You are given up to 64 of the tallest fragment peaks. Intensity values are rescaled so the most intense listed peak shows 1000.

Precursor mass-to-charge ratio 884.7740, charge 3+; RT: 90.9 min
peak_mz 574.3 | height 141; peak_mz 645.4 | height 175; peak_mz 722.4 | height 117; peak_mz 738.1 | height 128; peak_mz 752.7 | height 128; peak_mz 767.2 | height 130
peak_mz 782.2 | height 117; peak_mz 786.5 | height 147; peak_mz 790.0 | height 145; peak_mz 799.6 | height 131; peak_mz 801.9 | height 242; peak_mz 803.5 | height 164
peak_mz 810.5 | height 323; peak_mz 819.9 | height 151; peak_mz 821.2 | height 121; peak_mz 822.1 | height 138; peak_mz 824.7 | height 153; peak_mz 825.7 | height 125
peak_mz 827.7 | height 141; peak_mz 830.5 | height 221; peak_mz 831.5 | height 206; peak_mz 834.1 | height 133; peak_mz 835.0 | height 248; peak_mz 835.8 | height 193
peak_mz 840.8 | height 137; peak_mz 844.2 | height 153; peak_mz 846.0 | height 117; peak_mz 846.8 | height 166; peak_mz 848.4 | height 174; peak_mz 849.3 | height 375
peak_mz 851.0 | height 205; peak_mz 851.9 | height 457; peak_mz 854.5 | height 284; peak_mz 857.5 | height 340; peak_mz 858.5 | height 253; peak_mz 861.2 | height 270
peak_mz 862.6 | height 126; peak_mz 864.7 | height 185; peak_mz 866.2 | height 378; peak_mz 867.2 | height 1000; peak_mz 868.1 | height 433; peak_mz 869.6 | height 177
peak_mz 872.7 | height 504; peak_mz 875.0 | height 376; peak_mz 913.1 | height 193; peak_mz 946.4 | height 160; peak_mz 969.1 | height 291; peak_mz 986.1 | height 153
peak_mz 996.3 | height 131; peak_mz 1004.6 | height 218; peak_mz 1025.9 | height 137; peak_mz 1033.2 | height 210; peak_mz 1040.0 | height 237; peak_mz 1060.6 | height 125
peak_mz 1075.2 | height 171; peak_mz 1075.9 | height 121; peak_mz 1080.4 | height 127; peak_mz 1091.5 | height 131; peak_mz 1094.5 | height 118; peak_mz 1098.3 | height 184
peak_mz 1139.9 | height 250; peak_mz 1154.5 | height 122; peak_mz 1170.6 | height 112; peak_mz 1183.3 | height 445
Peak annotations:
| m/z | ion |
|---|---|
| 574.3 | y5 |
| 645.4 | y6 |
| 834.1 | y16^2+ |
| 848.4 | b15^2+ |
| 969.1 | b18^2+ |
| 1004.6 | b19^2+ |
| 1040.0 | b20^2+ |
| 1075.9 | b21^2+ |
| 1183.3 | b23^2+ |
Putative peptide: EAYATILHSASEYVC[Carbamidomethyl]GAIAAAQSIR (confidence 0.50)
Precursor neutral mass: 2651.300 Da

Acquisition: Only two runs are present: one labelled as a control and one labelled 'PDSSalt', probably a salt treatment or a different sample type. enzyme=trypsin. For these spectra the fragmentation method was CID. Expect fragment mass errors of up to 0.5 m/z.